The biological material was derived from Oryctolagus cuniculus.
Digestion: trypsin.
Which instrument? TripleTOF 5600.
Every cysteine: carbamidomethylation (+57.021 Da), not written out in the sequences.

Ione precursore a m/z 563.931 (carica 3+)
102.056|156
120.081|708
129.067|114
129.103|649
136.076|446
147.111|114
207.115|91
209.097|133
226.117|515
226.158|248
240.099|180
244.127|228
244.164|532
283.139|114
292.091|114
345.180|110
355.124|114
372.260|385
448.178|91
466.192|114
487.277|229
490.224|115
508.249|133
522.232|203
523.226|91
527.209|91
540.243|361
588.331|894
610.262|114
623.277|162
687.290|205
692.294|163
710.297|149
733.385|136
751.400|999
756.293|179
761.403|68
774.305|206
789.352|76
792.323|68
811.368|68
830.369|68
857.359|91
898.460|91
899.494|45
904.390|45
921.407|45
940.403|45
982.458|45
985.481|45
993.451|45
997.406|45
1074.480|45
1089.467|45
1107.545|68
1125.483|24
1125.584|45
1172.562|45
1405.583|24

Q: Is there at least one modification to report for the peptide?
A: Yes. Reportable: oxidation on M6.

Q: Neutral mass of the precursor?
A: 1688.771 Da, calculated as (m/z − 1.00728) × 3.

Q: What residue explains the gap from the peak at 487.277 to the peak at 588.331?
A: The separation is 101.054, consistent with threonine (T) at residue mass 101.048.

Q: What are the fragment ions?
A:
147.111: y1
244.164: y2
372.260: y3
487.277: y4
588.331: y5
751.400: y6
898.460: y7
985.481: y8
792.323: b7
733.385: y6-H2O
240.099: b2-H2O
355.124: b3-H2O
540.243: b5-H2O
687.290: b6-H2O
774.305: b7-H2O
102.056: a1
244.127: int DK
527.209: int FYTD
120.081: immonium F
136.076: immonium Y

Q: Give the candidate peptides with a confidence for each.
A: EQDKGM(+15.99)SFYTDKPK (confidence 0.99)

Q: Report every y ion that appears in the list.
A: y1, y2, y3, y4, y5, y6, y7 and y8.

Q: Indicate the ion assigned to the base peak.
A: The peak at m/z 751.400 is y6: the last 6 residues (YTDKPK), charge 1+.

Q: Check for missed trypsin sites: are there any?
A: Total missed: 1 (after K4).

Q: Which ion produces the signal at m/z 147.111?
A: The ion y1 accounts for m/z 147.111: the last residue (K), charge 1+.